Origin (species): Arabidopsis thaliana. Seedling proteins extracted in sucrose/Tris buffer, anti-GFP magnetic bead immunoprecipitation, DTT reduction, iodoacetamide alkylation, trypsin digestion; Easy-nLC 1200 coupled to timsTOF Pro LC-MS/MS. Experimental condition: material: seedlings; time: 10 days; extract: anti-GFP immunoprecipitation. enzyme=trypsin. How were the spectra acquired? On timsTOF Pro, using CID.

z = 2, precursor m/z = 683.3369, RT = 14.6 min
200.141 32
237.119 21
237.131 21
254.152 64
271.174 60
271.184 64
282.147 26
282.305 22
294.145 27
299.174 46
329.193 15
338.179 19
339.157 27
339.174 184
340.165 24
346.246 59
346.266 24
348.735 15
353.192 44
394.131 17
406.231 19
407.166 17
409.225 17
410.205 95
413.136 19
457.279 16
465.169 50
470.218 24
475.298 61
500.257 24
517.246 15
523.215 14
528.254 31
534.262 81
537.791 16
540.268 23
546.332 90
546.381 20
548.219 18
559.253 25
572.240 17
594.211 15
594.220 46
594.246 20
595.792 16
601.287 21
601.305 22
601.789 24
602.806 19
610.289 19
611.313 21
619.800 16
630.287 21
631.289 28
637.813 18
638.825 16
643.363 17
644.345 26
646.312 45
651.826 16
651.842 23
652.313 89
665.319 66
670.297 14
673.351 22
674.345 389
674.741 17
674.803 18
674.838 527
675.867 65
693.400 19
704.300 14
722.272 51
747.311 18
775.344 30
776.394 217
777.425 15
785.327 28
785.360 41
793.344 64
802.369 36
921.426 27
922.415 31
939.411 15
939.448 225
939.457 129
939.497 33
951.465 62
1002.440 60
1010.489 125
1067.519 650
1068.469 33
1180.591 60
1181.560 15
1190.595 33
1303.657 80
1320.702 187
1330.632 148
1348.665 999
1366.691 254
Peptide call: [Carbamidomethyl]-QIGAYDDAEKAK [0.65]
Precursor neutral mass: 1364.659 Da
Ions assigned:
y2-H2O 200.141
a2 271.174
b2-NH3 282.147
b2 299.174
b3-H2O 338.179
b3-NH3 339.174
y3 346.246
internal YDD 394.131
b4-H2O 409.225
b4-NH3 410.205
y4-H2O 457.279
internal AYDD 465.169
y8²⁺ 470.218
y4 475.298
y10²⁺ 534.262
y5 546.332
b11-H2O²⁺ 601.287
b11-H2O²⁺ isotope 601.789
b11²⁺ 610.289
parent-H2O²⁺ 674.345
parent-NH3²⁺ 674.838
y7 776.394
y8-H2O 921.426
y8-NH3 922.415
y8 939.448
b9-H2O 1002.440
y9 1010.489
y10 1067.519
y11 1180.591